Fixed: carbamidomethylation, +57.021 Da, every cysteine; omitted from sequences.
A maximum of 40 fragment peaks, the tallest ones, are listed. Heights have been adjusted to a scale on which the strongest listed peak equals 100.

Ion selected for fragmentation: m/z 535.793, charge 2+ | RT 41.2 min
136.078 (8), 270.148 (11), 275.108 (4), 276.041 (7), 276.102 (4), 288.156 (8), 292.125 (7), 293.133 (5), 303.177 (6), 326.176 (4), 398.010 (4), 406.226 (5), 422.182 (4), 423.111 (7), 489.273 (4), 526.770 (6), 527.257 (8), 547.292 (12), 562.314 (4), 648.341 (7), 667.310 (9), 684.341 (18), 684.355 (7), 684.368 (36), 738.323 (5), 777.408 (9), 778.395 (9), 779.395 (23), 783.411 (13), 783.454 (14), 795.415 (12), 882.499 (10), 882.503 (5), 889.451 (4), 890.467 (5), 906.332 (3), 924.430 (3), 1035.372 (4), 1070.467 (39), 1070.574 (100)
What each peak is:
303.177 → y2+ +QR
547.292 → y4+ +ML
684.355 → y5+ +H
882.499 → y7+ +VV
288.156 → b3+ +STV
270.148 → b3-H2O+
1070.574 → precursor+
Candidates:
1. STVVHMLQR, fairly confident
Modified residues: none | Calculated mass: 1069.5702 Da | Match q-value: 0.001 | Neutral mass: 1069.571 Da | Order taken from the database: S1-T2, M6-L7, Q8-R9

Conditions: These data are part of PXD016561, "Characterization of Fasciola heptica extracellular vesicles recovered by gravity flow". The analysed material came from Fasciola hepatica. Recorded for this sample: material: extracellular vesicles from excretory-secretory products; time: adult stage, 5 h culture; extract: gravity flow dialysis isolation. The enzyme used for digestion was trypsin.